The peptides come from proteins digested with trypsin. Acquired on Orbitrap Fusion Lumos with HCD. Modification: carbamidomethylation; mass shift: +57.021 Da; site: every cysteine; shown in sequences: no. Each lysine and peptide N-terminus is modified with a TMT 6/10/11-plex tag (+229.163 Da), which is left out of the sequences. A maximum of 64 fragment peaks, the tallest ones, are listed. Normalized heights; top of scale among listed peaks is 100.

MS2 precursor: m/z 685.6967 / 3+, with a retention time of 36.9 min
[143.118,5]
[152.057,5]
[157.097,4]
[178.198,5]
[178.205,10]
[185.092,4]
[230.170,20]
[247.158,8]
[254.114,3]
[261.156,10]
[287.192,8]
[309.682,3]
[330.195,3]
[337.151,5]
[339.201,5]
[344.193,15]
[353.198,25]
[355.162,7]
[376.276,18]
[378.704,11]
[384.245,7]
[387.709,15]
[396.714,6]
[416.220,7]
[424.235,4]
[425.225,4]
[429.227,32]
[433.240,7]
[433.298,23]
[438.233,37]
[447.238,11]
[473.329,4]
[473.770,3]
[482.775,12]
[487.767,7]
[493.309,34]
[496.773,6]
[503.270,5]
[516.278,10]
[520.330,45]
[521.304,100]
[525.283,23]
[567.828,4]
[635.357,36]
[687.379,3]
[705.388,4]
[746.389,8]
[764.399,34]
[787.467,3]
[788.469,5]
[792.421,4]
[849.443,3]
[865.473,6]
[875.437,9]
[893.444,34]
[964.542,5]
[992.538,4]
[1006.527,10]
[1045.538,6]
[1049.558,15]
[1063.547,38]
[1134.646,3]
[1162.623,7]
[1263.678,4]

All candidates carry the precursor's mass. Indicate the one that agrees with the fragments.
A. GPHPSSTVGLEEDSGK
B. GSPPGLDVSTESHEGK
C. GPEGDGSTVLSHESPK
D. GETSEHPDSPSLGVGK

A, peptide GPHPSSTVGLEEDSGK.

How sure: 99%
Fragment ions: internal VG 157.097, internal PS 185.092, tag ion 230.170, b3²⁺ 261.156, b1 287.192, b4²⁺ 309.682, b5-H2O²⁺ 344.193, b5²⁺ 353.198, y1 376.276, b2 384.245, b6-H2O²⁺ 387.709, b6²⁺ 396.714, y2 433.298, b7-H2O²⁺ 438.233, b7²⁺ 447.238, b8-H2O²⁺ 487.767, a3 493.309, b8²⁺ 496.773, b9-H2O²⁺ 516.278, y3 520.330, b3 521.304, b9²⁺ 525.283, y4 635.357, b5-H2O 687.379, b5 705.388, y5-H2O 746.389, y5 764.399, b6 792.421, y6-H2O 875.437, y6 893.444, a8 964.542, b8 992.538, y7 1006.527, y8-H2O 1045.538, b9 1049.558, y8 1063.547